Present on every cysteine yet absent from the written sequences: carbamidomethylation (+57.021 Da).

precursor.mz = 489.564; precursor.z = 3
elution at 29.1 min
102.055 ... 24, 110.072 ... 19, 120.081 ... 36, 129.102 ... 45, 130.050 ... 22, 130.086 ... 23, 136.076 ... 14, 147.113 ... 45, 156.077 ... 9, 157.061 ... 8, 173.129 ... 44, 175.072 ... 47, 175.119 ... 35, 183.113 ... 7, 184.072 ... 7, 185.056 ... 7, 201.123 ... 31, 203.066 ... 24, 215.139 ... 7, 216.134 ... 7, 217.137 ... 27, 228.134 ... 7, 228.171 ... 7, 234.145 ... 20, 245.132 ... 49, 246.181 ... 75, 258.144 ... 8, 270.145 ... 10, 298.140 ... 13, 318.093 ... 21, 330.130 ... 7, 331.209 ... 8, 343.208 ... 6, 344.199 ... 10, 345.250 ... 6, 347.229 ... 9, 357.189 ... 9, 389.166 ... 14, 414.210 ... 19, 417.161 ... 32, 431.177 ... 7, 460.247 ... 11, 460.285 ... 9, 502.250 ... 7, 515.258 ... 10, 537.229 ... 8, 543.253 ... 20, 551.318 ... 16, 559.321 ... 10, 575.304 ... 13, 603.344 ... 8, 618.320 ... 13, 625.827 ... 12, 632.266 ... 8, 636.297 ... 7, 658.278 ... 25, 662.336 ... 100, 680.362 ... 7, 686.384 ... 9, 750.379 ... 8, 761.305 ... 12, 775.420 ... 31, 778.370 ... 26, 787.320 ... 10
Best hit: REAGEDEEGFLSK
Match confidence: high, 99%
Bonds covered: 9 of 12 | From protein: DnaJ homolog subfamily A member 3, mitochondrial (DNAJA3, Q96EY1) | Protein positions: 461-473 | Taxon: Homo sapiens | Precursor neutral mass: 1465.670 Da | Stretches of unproven order: R1-A3, G9-F10
Fragment ions: 102.055: Imm-E, 120.081: Imm-F, 129.102: y1-18, 130.086: y1-17, 147.113: y1, 216.134: y2-18, 234.145: y2, 347.229: y3, 357.189: b3, 414.210: b4, 515.258: a5, 543.253: b5, 551.318: y5, 658.278: b6, 680.362: y6, 787.320: b7

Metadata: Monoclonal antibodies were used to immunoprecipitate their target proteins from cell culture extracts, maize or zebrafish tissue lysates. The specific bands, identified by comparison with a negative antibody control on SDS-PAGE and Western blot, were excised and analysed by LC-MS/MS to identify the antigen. Experimental condition: material: SDS-PAGE gel band of immunoprecipitate; treatment: immunoprecipitation with monoclonal antibody; extract: antibody pull-down, in-gel digest. Enzyme: trypsin. Peptides were fragmented with HCD.